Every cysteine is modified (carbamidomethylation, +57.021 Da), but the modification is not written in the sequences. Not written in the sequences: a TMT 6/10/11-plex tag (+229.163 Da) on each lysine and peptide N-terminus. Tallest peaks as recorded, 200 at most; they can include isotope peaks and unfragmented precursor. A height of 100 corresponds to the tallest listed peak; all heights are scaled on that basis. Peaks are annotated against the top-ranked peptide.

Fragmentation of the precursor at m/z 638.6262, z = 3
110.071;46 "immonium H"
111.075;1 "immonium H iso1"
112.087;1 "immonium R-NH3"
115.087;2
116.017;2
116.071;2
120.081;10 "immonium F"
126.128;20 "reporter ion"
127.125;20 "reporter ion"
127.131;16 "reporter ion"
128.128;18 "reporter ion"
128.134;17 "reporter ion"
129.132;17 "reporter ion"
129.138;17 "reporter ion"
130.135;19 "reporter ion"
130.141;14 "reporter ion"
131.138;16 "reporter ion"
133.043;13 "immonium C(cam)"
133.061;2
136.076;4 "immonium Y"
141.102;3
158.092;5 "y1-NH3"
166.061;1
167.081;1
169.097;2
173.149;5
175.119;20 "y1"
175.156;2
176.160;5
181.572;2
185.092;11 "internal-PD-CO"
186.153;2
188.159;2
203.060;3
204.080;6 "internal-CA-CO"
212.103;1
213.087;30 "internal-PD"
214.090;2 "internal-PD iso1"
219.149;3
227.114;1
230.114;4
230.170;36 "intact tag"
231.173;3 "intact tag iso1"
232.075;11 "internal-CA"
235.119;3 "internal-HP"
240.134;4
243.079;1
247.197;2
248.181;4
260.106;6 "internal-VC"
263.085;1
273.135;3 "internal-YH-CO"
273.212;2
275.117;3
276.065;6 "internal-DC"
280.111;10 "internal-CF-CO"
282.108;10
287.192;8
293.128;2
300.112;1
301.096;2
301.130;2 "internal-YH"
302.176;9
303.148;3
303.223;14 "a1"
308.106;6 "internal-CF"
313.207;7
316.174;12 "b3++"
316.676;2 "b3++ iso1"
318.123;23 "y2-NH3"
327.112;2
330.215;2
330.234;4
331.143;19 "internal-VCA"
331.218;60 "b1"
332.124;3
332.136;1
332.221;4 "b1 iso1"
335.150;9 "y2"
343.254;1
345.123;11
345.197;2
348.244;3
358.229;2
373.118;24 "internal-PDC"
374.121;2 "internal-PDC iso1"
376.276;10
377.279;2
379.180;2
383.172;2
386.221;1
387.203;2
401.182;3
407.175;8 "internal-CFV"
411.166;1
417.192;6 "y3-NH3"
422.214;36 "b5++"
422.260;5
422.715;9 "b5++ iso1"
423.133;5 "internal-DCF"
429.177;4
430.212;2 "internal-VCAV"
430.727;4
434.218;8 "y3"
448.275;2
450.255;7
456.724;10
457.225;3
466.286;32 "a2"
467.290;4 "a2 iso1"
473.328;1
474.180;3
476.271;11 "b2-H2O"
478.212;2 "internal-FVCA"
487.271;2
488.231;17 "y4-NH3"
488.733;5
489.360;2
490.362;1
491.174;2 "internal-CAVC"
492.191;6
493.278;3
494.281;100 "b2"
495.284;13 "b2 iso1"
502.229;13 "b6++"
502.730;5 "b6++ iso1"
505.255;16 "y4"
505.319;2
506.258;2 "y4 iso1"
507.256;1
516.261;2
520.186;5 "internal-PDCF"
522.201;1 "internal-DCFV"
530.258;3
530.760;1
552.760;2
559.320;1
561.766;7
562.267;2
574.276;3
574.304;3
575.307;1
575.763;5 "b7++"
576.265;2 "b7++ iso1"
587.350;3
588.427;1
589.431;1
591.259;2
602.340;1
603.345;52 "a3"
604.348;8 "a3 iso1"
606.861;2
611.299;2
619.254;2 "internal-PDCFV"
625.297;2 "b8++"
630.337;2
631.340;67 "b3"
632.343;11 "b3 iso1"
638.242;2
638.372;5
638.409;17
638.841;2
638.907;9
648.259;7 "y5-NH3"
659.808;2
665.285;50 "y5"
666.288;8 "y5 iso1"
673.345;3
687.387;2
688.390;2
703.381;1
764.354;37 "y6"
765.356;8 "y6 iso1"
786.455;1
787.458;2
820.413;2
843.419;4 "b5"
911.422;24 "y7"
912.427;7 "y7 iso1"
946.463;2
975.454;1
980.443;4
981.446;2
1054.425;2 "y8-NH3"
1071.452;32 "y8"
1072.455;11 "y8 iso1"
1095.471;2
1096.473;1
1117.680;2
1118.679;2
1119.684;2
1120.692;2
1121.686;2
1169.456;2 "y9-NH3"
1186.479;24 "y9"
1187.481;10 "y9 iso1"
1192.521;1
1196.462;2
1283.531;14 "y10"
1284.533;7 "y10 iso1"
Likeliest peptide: TYHPDCFVCAVCR, probability 99%
Molecular formula: C79[13C]4H125N22[15N]O23S3; Bond coverage: 12 of 12; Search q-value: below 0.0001; Precursor neutral mass: 1912.857 Da; Order not fixed by the main ion series: none

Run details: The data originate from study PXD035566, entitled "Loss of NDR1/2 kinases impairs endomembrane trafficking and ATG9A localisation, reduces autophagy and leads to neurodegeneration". The specimen is from Mus musculus. Cleaved with trypsin. The measurements used Orbitrap Eclipse as the mass spectrometer and HCD for fragmentation.